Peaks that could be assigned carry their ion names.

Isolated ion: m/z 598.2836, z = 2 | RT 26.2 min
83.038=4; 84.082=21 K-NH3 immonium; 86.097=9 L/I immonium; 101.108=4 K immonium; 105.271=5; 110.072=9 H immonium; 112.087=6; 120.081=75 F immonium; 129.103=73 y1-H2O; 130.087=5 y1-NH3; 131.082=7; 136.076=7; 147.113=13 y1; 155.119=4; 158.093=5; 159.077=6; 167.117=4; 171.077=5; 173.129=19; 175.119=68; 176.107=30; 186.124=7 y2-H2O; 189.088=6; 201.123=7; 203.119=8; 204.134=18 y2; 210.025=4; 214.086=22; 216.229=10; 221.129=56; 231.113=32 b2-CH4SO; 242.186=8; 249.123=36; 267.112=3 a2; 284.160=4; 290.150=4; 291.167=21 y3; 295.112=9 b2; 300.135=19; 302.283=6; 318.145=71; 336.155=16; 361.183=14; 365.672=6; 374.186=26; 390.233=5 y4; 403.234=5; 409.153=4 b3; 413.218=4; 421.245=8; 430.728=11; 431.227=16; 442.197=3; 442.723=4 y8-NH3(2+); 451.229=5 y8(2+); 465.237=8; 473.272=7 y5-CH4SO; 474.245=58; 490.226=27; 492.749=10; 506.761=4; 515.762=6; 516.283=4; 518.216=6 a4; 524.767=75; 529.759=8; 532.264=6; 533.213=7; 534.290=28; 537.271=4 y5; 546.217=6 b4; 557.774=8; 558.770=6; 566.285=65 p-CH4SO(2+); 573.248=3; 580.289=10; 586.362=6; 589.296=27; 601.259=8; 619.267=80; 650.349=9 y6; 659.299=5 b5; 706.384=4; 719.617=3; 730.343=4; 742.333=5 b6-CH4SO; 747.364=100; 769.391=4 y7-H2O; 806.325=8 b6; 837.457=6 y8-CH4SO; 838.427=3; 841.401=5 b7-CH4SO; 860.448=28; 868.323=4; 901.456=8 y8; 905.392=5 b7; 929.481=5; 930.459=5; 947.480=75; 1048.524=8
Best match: FM[Oxidation]NHLM[Oxidation]VSGK, 0.90
Molecular formula: C51H82N14O15S2; Monoisotopic mass: 1194.5526 Da; Precursor error: +0.1 ppm; Matched intensity: 28%; Bond coverage: 8 of 9; Precursor neutral mass: 1194.553 Da
Likely also present: FTSIKEEADR, charge 2, m/z 598.30; its peaks: y1 175.119, b2 249.123, b3 336.155, y3 361.183, y4 490.226, y5 619.267, y6 747.364, y7 860.448, y8 947.480, y9 1048.524

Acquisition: The peptides result from digestion with trypsin. Which instrument and fragmentation? Q Exactive HF-X and HCD.